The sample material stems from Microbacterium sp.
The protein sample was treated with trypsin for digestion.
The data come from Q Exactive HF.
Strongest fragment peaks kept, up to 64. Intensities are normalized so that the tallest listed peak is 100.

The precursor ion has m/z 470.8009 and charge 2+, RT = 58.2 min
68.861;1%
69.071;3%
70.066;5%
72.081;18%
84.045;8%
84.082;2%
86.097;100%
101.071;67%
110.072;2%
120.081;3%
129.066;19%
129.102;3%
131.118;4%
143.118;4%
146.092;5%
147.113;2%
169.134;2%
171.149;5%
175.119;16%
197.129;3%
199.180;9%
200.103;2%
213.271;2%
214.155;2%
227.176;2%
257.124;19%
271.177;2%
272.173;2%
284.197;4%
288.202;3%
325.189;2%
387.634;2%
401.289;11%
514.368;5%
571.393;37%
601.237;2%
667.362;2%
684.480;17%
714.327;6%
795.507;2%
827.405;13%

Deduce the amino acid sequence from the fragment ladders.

The precursor, m/z 470.8009 with charge state 2+, has neutral mass 939.587 Da.

Reading from the C-terminal end, the y series starts at water plus a proton (19.018):
y1 175.119: +156.101 = R
y2 288.202: +113.083 = L/I
y3 401.289: +113.087 = L/I
y4 514.368: +113.079 = L/I
y5 571.393: +57.025 = G
y6 684.480: +113.087 = L/I
Gap between the last y ion and the whole peptide (MH+): 256.11 = perhaps Q + Q

b ions: N-terminus first, starting mass one proton (1.007):
b ion 129.066: +128.059 = tentatively Q, or A + G, order unknown
b ion 257.124: +128.058 = Q

Partial sequence: <gap 128.059>QLGLLLR. Each L may be isoleucine.

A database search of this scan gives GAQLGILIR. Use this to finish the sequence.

128.059: GA, 128.059 by calculation
Calculated mass 939.587 Da; observed 939.587 Da.

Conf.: 99%
Peak identities: imm. Q-NH3 at 84.05; imm. L/I at 86.10; a2 at 101.07; b2 at 129.07; y1 at 175.12; int IL-CO at 199.18; int AQ at 200.10; int IL at 227.18; b3 at 257.12; y2-NH3 at 271.18; int LGI at 284.20; y2 at 288.20; y3 at 401.29; y4 at 514.37; y5 at 571.39; y6 at 684.48; y7-NH3 at 795.51